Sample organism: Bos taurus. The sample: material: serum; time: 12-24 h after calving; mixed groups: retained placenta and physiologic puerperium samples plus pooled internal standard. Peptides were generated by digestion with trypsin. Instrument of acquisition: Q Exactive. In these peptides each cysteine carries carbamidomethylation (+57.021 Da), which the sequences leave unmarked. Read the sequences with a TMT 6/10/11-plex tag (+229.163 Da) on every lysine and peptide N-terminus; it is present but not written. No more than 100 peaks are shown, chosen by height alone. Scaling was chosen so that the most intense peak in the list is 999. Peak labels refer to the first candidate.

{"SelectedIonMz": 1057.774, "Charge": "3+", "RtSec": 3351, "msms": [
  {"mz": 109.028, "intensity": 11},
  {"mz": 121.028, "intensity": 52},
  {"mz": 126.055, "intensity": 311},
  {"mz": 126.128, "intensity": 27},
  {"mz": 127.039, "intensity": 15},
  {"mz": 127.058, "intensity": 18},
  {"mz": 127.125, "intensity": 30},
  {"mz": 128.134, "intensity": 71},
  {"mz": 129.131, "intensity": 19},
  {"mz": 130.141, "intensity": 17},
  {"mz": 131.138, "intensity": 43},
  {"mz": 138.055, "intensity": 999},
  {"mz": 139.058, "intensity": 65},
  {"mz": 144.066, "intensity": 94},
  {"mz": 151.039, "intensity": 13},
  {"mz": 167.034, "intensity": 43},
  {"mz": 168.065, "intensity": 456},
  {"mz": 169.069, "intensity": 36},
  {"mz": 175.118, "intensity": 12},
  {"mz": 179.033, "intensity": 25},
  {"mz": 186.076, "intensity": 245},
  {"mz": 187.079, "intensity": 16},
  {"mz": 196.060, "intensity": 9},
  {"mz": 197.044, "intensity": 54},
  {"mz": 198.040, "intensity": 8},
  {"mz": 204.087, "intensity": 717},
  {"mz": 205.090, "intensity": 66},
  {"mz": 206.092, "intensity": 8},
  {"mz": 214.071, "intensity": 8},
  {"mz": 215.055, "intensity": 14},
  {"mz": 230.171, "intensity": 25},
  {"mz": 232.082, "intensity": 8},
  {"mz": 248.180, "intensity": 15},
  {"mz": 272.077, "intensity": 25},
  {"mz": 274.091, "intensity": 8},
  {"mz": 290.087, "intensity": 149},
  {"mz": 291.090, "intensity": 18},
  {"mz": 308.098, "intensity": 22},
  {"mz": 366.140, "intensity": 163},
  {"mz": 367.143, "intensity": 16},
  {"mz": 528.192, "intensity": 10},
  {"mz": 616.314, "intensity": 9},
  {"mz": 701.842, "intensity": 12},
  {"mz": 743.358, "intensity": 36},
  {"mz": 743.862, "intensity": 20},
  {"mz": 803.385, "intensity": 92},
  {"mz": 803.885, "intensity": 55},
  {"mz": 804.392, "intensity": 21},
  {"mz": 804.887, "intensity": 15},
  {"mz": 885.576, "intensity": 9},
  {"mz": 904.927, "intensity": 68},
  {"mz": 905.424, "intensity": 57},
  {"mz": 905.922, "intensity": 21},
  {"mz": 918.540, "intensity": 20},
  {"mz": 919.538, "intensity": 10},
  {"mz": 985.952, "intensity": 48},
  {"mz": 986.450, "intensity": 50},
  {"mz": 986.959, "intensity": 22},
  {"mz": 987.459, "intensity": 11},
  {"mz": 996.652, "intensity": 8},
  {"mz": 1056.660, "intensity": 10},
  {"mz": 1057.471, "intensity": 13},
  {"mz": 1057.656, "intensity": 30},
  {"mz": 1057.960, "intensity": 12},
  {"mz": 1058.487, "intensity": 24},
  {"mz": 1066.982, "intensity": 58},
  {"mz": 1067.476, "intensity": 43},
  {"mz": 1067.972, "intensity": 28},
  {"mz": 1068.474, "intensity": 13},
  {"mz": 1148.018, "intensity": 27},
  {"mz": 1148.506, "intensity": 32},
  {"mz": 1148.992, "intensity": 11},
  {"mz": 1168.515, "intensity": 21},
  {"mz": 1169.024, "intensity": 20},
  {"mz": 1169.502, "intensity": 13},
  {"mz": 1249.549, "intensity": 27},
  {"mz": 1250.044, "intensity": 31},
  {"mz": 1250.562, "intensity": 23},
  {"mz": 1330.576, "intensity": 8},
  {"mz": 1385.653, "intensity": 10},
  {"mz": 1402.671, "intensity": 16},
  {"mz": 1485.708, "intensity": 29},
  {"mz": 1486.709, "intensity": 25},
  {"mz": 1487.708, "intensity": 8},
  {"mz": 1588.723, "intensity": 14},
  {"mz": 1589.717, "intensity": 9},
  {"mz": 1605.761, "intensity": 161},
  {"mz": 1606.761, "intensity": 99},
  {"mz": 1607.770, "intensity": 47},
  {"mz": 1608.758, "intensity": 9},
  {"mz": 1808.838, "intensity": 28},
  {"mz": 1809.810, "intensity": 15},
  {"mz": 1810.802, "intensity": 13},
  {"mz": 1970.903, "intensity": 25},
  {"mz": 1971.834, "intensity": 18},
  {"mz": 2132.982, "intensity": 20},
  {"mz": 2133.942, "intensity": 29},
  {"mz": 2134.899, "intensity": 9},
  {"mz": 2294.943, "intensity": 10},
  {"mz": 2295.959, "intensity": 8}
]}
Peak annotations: no ion series assigned
Call: no confident match
Precursor neutral mass: 3170.300 Da